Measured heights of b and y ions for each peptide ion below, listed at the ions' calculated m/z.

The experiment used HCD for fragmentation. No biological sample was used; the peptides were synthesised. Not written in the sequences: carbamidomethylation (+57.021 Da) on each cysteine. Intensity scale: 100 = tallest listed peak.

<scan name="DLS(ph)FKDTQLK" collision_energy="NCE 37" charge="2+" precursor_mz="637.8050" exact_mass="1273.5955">
<masses>147.113 229.118 260.197 366.716 388.255 440.250 489.303 604.330 732.425 879.493</masses>
<heights>100 23 51 8 8 6 47 81 46 37</heights>
<ion>"y1" "b2" "y2" "y6^2+" "y3" "y7^2+" "y4" "y5" "y6" "y7"</ion>
</scan>

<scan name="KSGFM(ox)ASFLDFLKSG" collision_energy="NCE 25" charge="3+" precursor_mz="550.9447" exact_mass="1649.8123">
<masses>163.071 216.134 273.156 276.163 284.133 291.166 319.652 333.676 363.168 390.219 404.250 420.224 436.702 463.753 493.244 507.269 550.758 551.319 567.260 624.292 638.297 666.346 680.834 725.329 779.430 788.397 872.397 926.498 985.481 1013.530 1084.567 1100.508 1247.577 1360.661</masses>
<heights>18 2 1 10 14 25 8 9 24 20 27 6 9 7 11 2 13 64 10 6 15 100 2 26 32 2 60 13 6 2 1 7 2 2</heights>
<ion>"y2" "b2" "b3" "y5^2+" "b5^2+" "y3" "b6^2+" "y6^2+" "b7^2+" "y7^2+" "y4" "b4" "b8^2+" "y8^2+" "b9^2+" "y9^2+" "b10^2+" "y5" "b5" "b11^2+" "b6" "y6" "b12^2+" "b7" "y7" "b14^2+" "b8" "y8" "b9" "y9" "y10" "b10" "b11" "b12"</ion>
</scan>

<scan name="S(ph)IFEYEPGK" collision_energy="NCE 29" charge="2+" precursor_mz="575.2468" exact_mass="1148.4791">
<masses>147.113 204.134 281.090 301.187 428.158 430.230 435.206 593.293 722.336 869.404 982.488</masses>
<heights>20 7 7 92 9 11 29 47 56 100 4</heights>
<ion>"y1" "y2" "b2" "y3" "b3" "y4" "y7^2+" "y5" "y6" "y7" "y8"</ion>
</scan>

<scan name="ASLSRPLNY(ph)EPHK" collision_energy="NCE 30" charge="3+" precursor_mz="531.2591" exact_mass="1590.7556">
<masses>147.113 159.076 363.219 381.224 539.242 617.292 660.808 717.350 753.297 760.867 867.340 1077.476</masses>
<heights>9 16 2 14 2 7 93 100 3 66 3 9</heights>
<ion>"y1" "b2" "b7^2+" "y3" "y8^2+" "y9^2+" "y10^2+" "y11^2+" "y5" "y12^2+" "y6" "y8"</ion>
</scan>

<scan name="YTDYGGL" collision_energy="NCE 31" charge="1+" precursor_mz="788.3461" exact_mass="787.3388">
<masses>132.102 189.123 246.145 265.118 380.145 409.208 524.235 543.209 600.230 625.283</masses>
<heights>13 16 24 30 100 16 5 3 7 4</heights>
<ion>"y1" "y2" "y3" "b2" "b3" "y4" "y5" "b4" "b5" "y6"</ion>
</scan>

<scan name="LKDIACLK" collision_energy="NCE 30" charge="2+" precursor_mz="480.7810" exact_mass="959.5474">
<masses>147.113 242.186 260.197 357.213 420.228 470.297 491.265 541.334 604.349 701.365 719.376 814.449</masses>
<heights>18 9 10 7 14 3 22 6 28 12 100 7</heights>
<ion>"y1" "b2" "y2" "b3" "y3" "b4" "y4" "b5" "y5" "b6" "y6" "b7"</ion>
</scan>

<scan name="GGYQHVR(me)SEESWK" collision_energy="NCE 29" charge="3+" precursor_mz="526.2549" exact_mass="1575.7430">
<masses>115.050 147.113 278.114 406.712 420.224 468.233 514.749 517.767 543.231 579.270 586.296 622.786 642.299 650.326 715.826 731.857 765.341 1244.565</masses>
<heights>5 21 4 4 4 25 4 36 12 16 100 35 12 61 12 24 4 3</heights>
<ion>"b2" "y1" "b3" "b7^2+" "y3" "y7^2+" "b9^2+" "y8^2+" "b5" "b10^2+" "y9^2+" "b11^2+" "b6" "y10^2+" "b12^2+" "y11^2+" "y6" "b11"</ion>
</scan>

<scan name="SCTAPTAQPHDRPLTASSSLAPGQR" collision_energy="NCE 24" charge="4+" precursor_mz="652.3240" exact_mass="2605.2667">
<masses>229.130 248.070 264.648 349.118 360.199 420.155 457.252 528.289 597.315 641.373 655.974 697.363 717.348 720.900 728.405 729.714 753.393 778.413 787.075 895.469 902.469 959.498 983.458 995.017 1040.000 1045.541 1075.518 1094.067</masses>
<heights>8 28 2 7 1 4 26 10 3 3 1 2 1 2 3 100 27 2 63 17 2 2 3 1 2 2 2 3</heights>
<ion>"y4^2+" "b2" "y5^2+" "b3" "y3" "b4" "y4" "y5" "y17^3+" "y6" "b19^3+" "y20^3+" "b21^3+" "y14^2+" "y7" "y21^3+" "y22^3+" "y15^2+" "y23^3+" "y17^2+" "y9" "y18^2+" "b19^2+" "y19^2+" "b20^2+" "y20^2+" "b21^2+" "y21^2+"</ion>
</scan>

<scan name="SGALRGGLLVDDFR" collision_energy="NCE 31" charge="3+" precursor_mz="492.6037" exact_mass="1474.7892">
<masses>145.061 175.119 216.098 322.187 326.158 356.709 413.251 437.214 485.283 552.241 574.315 599.326 630.857 651.310 666.375 694.886 712.410 764.394 825.494 991.521</masses>
<heights>9 8 2 100 3 2 1 23 3 71 3 14 11 64 18 18 81 11 55 1</heights>
<ion>"b2" "y1" "b3" "y2" "y5^2+" "b8^2+" "b9^2+" "y3" "b5" "y4" "y10^2+" "b7" "y11^2+" "y5" "y12^2+" "y13^2+" "b8" "y6" "b9" "y9"</ion>
</scan>

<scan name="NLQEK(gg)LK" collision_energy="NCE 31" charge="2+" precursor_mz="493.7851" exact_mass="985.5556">
<masses>147.113 228.134 260.197 356.193 380.222 436.764 502.335 631.377 759.436 840.457 872.520</masses>
<heights>15 21 12 15 5 19 26 64 100 2 13</heights>
<ion>"y1" "b2" "y2" "b3" "y5^2+" "y6^2+" "y3" "y4" "y5" "b6" "y6"</ion>
</scan>

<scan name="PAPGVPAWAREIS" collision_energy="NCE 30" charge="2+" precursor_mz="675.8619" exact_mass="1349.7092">
<masses>169.097 323.171 422.240 465.246 514.780 575.315 591.817 627.336 761.394 832.431 929.484 1028.552 1085.574 1182.627 1253.664</masses>
<heights>15 9 19 16 3 4 39 3 5 4 100 3 6 20 1</heights>
<ion>"b2" "b4" "b5" "y8^2+" "y9^2+" "y5" "y11^2+" "y12^2+" "y6" "y7" "y8" "y9" "y10" "y11" "y12"</ion>
</scan>

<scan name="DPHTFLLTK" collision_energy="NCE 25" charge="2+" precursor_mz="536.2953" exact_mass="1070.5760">
<masses>147.113 248.160 350.146 430.255 478.782 621.397 722.445 824.430 859.504</masses>
<heights>2 3 2 62 100 3 9 2 3</heights>
<ion>"y1" "y2" "b3" "y7^2+" "y8^2+" "y5" "y6" "b7" "y7"</ion>
</scan>

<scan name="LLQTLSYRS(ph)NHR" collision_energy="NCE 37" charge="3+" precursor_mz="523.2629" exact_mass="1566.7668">
<masses>175.119 227.175 312.178 426.221 500.211 556.753 607.277 727.849</masses>
<heights>100 25 15 19 15 11 19 7</heights>
<ion>"y1" "b2" "y2" "y3" "y7^2+" "y8^2+" "y9^2+" "y11^2+"</ion>
</scan>

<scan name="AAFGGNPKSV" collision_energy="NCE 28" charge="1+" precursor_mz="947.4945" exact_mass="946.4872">
<masses>290.150 333.213 430.266 518.236 544.309 601.330 615.289 658.352 743.383 805.420 830.416</masses>
<heights>3 3 100 27 8 12 7 15 14 25 45</heights>
<ion>"b3" "y3" "y4" "b6" "y5" "y6" "b7" "y7" "b8" "y8" "b9"</ion>
</scan>